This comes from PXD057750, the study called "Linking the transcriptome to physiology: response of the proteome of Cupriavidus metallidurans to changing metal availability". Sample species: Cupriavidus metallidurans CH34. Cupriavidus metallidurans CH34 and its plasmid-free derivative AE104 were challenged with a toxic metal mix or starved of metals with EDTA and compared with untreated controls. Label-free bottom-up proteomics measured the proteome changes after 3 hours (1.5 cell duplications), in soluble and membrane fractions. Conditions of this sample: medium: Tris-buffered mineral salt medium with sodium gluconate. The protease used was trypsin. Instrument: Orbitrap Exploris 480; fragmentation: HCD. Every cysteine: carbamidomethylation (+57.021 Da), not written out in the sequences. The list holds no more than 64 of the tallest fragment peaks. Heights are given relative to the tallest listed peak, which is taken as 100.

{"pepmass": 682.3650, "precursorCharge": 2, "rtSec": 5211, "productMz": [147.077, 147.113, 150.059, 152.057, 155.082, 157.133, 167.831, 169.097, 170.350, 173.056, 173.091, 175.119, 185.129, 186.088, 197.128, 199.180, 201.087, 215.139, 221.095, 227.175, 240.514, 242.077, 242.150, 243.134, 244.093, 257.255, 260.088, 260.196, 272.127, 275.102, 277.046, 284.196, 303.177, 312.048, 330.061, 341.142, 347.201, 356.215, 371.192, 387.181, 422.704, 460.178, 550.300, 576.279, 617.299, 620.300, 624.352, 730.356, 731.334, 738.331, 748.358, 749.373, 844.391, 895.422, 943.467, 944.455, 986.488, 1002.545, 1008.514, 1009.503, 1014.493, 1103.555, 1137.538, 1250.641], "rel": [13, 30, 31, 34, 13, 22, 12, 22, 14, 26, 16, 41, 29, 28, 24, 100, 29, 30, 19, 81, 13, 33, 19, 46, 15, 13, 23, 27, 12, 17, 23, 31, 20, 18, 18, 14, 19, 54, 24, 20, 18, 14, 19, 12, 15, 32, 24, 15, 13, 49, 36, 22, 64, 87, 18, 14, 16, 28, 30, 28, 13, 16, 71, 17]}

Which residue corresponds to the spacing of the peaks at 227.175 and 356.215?
The two peaks differ by 129.040; this matches glutamate (E), residue mass 129.043.

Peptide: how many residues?
Residue count: 11.

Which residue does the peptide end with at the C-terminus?
Arginine, R.

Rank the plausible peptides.
* ILEIFQTSEQR	0.99

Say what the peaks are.
175.119 (y1), 199.180 (a2), 227.175 (b2), 303.177 (y2), 356.215 (b3), 617.299 (y10-NH3++), 620.300 (y5), 730.356 (y6-H2O), 731.334 (y6-NH3), 748.358 (y6), 895.422 (y7), 1008.514 (y8), 1137.538 (y9), 1250.641 (y10)

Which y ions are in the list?
y1, y2, y5, y6, y7, y8, y9 and y10.